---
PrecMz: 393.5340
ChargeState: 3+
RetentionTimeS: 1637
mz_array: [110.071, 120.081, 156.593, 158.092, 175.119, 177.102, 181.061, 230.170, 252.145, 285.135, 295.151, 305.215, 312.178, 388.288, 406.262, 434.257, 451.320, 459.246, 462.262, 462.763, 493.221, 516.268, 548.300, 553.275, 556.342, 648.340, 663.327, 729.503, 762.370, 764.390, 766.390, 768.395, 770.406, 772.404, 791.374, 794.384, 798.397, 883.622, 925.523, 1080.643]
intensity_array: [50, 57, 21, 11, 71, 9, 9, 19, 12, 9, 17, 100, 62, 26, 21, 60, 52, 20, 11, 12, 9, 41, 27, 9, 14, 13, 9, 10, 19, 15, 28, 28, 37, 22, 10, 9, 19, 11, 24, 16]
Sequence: (+304.21)-ENDGFHR
Conf.: 99%
Also possible: none close
Molecular formula: C44[13C]7H76N14[15N]2O16
Theoretical neutral mass: 1177.5801 Da
Intensity explained: 57%
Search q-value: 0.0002
Species: Mus musculus
Stretches of unproven order: none
Explained peaks:
175.119: y1
312.178: y2
156.593: y2^2+
459.246: y3
516.268: y4
434.257: b1
548.300: b2
663.327: b3
158.092: y1-NH3
295.151: y2-NH3
406.262: a1
285.135: internal FH
110.071: Imm-H
120.081: Imm-F
305.215: cleaved tag

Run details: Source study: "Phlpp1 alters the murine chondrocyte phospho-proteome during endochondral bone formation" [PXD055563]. The sample originates from Mus musculus. Experimental condition: material: chondrocytes; extract: phosphopeptide enriched (Fe-NTA); fraction: 10. Digested with trypsin. The experiment used Orbitrap Fusion Lumos as its mass spectrometer.